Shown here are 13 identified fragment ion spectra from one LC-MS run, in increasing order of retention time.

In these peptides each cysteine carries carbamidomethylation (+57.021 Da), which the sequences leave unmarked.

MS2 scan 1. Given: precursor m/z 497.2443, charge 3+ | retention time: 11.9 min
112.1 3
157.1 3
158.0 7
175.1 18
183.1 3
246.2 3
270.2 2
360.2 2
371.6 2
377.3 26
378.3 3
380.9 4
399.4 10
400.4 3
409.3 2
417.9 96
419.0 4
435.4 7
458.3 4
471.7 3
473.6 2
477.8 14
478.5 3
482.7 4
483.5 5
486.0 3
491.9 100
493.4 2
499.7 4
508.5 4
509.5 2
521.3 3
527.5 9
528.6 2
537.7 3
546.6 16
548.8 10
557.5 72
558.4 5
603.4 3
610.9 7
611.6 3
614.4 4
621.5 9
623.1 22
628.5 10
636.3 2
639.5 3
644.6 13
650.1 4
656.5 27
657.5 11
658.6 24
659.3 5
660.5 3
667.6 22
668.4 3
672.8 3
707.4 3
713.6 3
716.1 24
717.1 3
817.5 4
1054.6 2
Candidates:
* RLEQEGREDMAR	99%
Modified residues: none
Peaks accounted for: 417.9: y7 2+, 557.5: b9 2+, 656.5: b5, 377.3: y3, 658.6: b11 2+ or y11-H2O 2+, 623.1: b10 2+, 667.6: y11 2+, 175.1: y1, 546.6: y9 2+, 657.5: b5 isotope, 628.5: a5, 399.4: b3, 527.5: b4, 621.5: y5, 610.9: y10 2+, 435.4: b7 2+, 639.5: b5-NH3, 378.3: y3 isotope, 400.4: b3 isotope, 246.2: y2, 603.4: y5-H2O, 713.6: b6, 528.6: b4 isotope, 270.2: b2, 360.2: y3-NH3

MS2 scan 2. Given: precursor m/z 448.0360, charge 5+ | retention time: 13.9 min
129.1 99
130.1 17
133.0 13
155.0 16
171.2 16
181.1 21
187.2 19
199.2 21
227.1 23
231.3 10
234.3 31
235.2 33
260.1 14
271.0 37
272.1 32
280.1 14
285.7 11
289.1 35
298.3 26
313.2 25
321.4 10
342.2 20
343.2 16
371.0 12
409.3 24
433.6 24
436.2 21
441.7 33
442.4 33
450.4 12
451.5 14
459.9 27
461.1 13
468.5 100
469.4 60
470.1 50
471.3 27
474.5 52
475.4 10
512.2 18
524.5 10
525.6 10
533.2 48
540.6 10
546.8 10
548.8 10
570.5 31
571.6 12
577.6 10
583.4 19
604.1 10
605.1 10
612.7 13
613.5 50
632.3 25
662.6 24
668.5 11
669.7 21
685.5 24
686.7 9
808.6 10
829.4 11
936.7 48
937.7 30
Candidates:
* EDVERGQVVCKPGSVKPHSK	98%
Modified residues: only the fixed ones
Peaks accounted for: 468.5: y4, 129.1: y1-H2O, 533.2: y10 2+, 936.7: y9, 234.3: y2, 937.7: y9 isotope, 662.6: y12 2+, 409.3: y11 3+, 227.1: b2-H2O, 450.4: y4-H2O, 668.5: b6-H2O or b18 3+

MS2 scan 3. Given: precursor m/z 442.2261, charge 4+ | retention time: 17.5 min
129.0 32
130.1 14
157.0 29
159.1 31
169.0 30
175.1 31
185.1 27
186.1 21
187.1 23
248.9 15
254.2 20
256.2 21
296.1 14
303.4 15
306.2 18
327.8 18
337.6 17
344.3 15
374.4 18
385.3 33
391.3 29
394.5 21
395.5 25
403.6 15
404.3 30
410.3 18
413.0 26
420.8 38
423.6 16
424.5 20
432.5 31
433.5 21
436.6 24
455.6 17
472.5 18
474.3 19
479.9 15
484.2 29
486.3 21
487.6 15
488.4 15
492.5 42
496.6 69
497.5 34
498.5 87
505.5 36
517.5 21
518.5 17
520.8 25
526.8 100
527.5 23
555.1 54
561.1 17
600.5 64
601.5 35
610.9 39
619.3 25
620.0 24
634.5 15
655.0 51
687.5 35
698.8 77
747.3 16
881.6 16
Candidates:
* VSSPSAEVQGHSPAERK	99%
Modified residues: none
Peaks accounted for: 498.5: y14 3+, 698.8: y13 2+, 600.5: y5, 555.1: y10 2+, 655.0: y12 2+, 505.5: y9 2+, 687.5: y6, 159.1: a2, 432.5: y3, 413.0: y7 2+, 619.3: y11 2+, 187.1: b2, 486.3: y4-NH3, 747.3: y14 2+, 881.6: y8, 303.4: y2

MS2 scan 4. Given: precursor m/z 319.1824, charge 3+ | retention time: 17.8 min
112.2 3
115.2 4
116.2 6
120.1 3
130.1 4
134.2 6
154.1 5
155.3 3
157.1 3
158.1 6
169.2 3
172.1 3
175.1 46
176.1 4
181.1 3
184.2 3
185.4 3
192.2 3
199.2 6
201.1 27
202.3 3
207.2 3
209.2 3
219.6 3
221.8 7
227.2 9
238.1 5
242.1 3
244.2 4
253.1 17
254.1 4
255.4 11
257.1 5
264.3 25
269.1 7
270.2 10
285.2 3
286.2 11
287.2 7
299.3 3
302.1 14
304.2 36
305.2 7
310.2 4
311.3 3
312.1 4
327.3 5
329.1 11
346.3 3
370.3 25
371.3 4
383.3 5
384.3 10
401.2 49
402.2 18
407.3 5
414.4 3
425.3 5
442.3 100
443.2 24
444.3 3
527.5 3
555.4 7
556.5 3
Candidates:
* LRGDLPER	99%
Modified residues: none
Peaks accounted for: 442.3: b4, 401.2: y3, 175.1: y1, 304.2: y2, 201.1: y3 2+, 443.2: b4 isotope, 402.2: y3 isotope, 253.1: b2-NH3, 286.2: y2-H2O, 270.2: b2, 555.4: b5, 556.5: b5 isotope

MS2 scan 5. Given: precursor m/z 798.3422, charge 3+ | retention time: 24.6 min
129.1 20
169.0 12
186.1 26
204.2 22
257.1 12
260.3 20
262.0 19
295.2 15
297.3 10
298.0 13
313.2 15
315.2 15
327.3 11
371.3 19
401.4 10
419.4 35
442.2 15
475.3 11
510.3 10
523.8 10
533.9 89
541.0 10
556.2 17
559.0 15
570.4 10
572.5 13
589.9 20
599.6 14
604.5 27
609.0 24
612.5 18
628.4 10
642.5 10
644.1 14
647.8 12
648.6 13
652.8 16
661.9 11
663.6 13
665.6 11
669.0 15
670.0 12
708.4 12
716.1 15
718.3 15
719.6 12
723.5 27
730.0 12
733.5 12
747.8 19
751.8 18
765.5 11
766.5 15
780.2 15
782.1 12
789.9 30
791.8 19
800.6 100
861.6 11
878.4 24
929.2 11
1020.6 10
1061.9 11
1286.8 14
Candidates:
* QMQQMAEGQEGEGQQEGQSQGK	90%
Modified residues: none
Peaks accounted for: 419.4: y4, 604.5: y6, 204.2: y2, 260.3: b2, 371.3: b3-NH3, 718.3: b6, 733.5: y7, 665.6: b12-H2O 2+, 861.6: y8, 401.4: y4-H2O

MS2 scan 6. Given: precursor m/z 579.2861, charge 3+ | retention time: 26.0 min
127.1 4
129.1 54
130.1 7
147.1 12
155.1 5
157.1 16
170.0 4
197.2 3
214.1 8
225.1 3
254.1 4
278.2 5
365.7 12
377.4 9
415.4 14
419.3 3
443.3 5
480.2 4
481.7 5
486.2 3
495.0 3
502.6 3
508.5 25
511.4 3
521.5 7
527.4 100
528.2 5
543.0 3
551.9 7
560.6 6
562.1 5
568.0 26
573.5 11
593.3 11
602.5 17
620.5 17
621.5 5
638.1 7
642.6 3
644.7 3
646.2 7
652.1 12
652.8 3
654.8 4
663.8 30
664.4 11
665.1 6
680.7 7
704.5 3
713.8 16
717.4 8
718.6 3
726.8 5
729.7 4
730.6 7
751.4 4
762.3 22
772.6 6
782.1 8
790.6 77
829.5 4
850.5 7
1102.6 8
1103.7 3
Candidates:
* GVGPVSHGSEVHTDVMK	99%
Modified residues: none
Peaks accounted for: 527.4: y15 3+, 790.6: y15 2+, 129.1: a2 or y1-H2O, 663.8: y12 2+, 508.5: y14 3+, 762.3: y14 2+, 620.5: y11 2+, 157.1: b2, 415.4: y7 2+, 365.7: y6 2+, 147.1: y1, 593.3: y5, 573.5: prec-H2O 3+, 377.4: y3, 214.1: b3, 1102.6: y10, 551.9: y10 2+, 278.2: y2, 829.5: y7, 1103.7: y10 isotope

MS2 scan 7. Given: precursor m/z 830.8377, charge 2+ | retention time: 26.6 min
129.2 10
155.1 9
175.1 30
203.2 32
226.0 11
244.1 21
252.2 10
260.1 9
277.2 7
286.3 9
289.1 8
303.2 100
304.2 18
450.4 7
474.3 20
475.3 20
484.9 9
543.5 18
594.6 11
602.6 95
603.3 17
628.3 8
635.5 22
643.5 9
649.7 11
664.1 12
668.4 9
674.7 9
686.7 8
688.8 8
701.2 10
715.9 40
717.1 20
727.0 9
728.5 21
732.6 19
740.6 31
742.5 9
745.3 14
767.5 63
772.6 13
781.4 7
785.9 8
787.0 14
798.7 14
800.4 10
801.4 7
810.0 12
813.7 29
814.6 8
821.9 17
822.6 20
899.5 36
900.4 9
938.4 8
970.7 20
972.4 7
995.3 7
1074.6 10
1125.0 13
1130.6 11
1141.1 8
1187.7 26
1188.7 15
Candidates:
* VMNEGCATYCHYR	99%
Modified residues: only the fixed ones
Peaks accounted for: 715.9: y11 2+, 899.5: y6, 203.2: a2, 175.1: y1, 1187.7: y9, 635.5: y4, 970.7: y7, 475.3: y3, 474.3: b4, 821.9: prec-H2O 2+, 1188.7: y9 isotope, 798.7: y5, 745.3: b7-NH3, 594.6: y9 2+, 1130.6: y8, 900.4: y6 isotope, 450.4: y6 2+

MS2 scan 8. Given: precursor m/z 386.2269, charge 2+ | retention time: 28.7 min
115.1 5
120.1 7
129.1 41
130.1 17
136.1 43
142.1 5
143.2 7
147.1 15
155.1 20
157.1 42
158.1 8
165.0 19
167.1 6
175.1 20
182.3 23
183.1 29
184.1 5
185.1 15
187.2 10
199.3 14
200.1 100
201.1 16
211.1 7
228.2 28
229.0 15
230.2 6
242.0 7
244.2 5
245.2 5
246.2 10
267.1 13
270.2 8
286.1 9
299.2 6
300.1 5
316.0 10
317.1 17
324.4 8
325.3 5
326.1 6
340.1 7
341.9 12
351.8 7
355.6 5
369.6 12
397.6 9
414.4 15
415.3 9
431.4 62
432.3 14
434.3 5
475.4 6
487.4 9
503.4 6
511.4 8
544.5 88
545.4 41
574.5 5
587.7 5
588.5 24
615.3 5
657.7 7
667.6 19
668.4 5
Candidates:
* NLLNAAR	99%
Modified residues: none
Peaks accounted for: 200.1: a2, 544.5: y5, 431.4: y4, 157.1: y1-H2O, 545.4: y5 isotope, 228.2: b2, 175.1: y1, 317.1: y3, 432.3: y4 isotope, 246.2: y2, 211.1: b2-NH3, 299.2: y3-H2O

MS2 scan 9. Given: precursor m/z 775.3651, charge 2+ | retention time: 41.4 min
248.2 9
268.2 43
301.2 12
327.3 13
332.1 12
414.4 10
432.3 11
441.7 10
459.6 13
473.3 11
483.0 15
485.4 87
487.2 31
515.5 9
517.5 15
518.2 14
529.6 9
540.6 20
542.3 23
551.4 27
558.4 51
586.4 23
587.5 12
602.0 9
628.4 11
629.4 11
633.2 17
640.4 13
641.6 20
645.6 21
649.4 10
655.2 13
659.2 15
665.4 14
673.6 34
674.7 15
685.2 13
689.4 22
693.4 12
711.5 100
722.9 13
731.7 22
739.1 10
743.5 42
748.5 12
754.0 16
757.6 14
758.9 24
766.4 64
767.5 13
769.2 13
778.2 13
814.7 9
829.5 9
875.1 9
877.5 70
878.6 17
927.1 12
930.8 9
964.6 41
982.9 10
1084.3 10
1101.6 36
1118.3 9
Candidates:
* ATLYHSPFCPNSR	99%
Modified residues: only the fixed ones
Peaks accounted for: 877.5: y7, 766.4: prec-H2O 2+, 558.4: a5, 964.6: y8, 1101.6: y9, 673.6: b6, 551.4: y9 2+, 586.4: b5, 689.4: y11 2+, 878.6: y7 isotope, 674.7: b6 isotope, 483.0: y8 2+, 587.5: b5 isotope, 473.3: y4

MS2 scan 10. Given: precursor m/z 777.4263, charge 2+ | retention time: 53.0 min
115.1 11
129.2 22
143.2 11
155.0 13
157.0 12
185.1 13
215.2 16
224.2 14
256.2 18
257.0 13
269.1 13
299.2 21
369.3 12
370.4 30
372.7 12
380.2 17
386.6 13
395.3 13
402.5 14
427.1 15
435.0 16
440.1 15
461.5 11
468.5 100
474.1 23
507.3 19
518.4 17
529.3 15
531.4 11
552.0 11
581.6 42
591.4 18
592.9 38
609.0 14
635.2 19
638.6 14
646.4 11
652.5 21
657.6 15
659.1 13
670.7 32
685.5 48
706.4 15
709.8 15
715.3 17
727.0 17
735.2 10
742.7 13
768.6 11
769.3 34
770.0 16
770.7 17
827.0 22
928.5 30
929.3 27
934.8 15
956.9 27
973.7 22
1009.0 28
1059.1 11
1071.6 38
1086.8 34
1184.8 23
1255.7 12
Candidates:
* ALNALDSCKLPRPV	99%
Modified residues: only the fixed ones
Peaks accounted for: 468.5: y4, 685.5: b7, 581.6: y5, 1071.6: y9, 1086.8: b10, 670.7: b12 2+, 370.4: b4, 956.9: y8, 1184.8: y10, 973.7: b9, 299.2: b3, 215.2: y2, 709.8: y6, 185.1: b2, 1255.7: y11, 768.6: prec-H2O 2+

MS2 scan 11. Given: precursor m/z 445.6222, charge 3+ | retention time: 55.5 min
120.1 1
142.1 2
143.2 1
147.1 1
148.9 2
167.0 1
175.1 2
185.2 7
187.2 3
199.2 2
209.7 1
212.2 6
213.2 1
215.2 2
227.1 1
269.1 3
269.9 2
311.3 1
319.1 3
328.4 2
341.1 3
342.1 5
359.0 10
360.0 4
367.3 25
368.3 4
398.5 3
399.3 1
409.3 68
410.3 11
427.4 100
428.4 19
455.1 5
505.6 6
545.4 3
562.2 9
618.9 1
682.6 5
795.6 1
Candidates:
* VLITLLHELKR	99%
Modified residues: none
Peaks accounted for: 427.4: b4, 409.3: b4-H2O, 428.4: b4 isotope, 410.3: b4-H2O isotope, 562.2: y9 2+, 185.2: a2, 505.6: y8 2+, 342.1: y5 2+, 455.1: y7 2+, 682.6: y5, 545.4: y4, 175.1: y1, 795.6: y6

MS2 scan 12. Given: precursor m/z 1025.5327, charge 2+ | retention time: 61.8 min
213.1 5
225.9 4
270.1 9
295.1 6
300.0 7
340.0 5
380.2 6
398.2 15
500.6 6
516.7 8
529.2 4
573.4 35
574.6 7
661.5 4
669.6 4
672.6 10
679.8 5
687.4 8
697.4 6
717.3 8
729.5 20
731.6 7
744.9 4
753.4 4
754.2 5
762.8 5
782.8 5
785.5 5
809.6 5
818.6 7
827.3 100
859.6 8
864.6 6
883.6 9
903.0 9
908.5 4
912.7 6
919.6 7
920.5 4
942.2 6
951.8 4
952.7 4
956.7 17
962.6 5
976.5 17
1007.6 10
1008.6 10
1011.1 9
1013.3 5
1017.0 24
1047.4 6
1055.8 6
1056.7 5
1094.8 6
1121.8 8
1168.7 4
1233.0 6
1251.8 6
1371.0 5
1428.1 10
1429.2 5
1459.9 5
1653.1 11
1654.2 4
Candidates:
* GPDGAPQGTTLVNIGVGPSNAK	99%
Modified residues: none
Peaks accounted for: 827.3: y17 2+, 573.4: y6, 1017.0: prec-H2O 2+, 729.5: y8, 956.7: y10, 398.2: b5, 1653.1: y17, 1428.1: y15, 672.6: y7, 270.1: b3, 574.6: y6 isotope, 380.2: b5-H2O, 1251.8: y13-H2O, 1094.8: b12, 1055.8: y11, 864.6: b10-H2O, 1459.9: b16-H2O, 1429.2: y15 isotope, 1371.0: y14, 753.4: a9, 1168.7: y12, 1654.2: y17 isotope

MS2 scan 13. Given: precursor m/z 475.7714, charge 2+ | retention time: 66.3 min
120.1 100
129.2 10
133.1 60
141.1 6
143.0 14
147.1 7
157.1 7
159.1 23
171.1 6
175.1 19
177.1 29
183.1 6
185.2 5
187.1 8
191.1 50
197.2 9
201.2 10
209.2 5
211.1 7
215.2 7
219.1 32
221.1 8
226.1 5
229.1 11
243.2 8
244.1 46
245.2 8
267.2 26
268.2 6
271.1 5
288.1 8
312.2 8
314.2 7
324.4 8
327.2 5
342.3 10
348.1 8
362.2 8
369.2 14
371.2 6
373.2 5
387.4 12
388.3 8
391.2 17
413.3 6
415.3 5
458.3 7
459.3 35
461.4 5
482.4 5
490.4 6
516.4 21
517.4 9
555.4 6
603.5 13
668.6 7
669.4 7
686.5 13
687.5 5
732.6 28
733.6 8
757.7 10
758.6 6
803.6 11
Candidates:
* FAELVFPK	99%
Modified residues: none
Peaks accounted for: 191.1: a2, 244.1: y2, 219.1: b2, 732.6: y6, 391.2: y3, 603.5: y5, 803.6: y7, 129.2: y1-H2O, 201.2: b2-H2O, 733.6: y6 isotope, 348.1: b3, 147.1: y1, 490.4: y4, 461.4: b4

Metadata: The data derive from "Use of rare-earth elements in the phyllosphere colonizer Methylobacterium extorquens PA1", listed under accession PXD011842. The sample is from Methylorubrum extorquens PA1. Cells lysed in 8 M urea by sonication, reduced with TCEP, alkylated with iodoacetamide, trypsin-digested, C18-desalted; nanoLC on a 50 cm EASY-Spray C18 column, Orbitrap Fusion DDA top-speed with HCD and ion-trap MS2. Experimental condition: strain: PA1; material: bacterial cells. Peptides were produced with trypsin as the protease. The spectra come from Orbitrap Fusion, and fragmentation was by HCD. MS2 resolution: low (0.5 m/z tolerance).